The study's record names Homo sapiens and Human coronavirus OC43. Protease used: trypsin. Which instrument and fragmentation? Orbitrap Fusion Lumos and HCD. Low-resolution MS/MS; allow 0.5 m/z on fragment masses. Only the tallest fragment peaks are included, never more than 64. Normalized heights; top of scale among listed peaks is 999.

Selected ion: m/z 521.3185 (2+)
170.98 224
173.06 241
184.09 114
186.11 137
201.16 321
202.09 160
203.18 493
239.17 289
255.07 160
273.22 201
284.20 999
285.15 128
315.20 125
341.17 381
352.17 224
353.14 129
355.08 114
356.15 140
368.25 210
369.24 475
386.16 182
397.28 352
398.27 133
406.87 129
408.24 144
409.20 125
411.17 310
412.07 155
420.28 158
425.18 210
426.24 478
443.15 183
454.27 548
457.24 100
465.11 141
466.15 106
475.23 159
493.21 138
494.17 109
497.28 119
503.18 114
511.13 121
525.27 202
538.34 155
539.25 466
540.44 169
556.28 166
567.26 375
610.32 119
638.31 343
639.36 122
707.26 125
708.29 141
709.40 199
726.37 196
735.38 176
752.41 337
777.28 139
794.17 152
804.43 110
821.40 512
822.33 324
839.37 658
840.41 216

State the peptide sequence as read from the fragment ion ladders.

Precursor neutral mass is 1040.622 Da (m/z 521.3185, charge state 2+).

b series, read from the N-terminus, starting from a proton (1.007):
b2 170.98: +169.97 = a gap that fits A + V, or G + L/I (order open)
b3 284.20: +113.22 = L/I
b4 397.28: +113.08 = L/I
b5 454.27: +56.99 = G
b6 567.26: +112.99 = L/I
b7 638.31: +71.05 = A
b8 752.41: +114.10 = N
b9 839.37: +86.96 = S
MH+ minus water minus the last b ion: 184.25 = a gap that fits A + L/I, or P + S (order open)

Combined: [169.97 Da]LLGLANS[184.25 Da]. These steps give only the mass of each gap. Read L as L or I.

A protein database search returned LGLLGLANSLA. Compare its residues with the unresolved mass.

169.97: LG, 170.106 by calculation
184.25: LA, 184.121 by calculation
Its calculated mass is 1040.623 Da, and the precursor gives 1040.622.

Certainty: almost certain
Fragment assignments:
m/z 170.98: b2
m/z 203.18: y2
m/z 284.20: b3
m/z 386.16: y4-H2O
m/z 397.28: b4
m/z 398.27: b4 13C
m/z 454.27: b5
m/z 457.24: y5-H2O
m/z 475.23: y5
m/z 567.26: b6
m/z 638.31: b7
m/z 639.36: b7 13C
m/z 735.38: b8-NH3
m/z 752.41: b8
m/z 821.40: b9-H2O
m/z 822.33: b9-H2O 13C
m/z 839.37: b9
m/z 840.41: b9 13C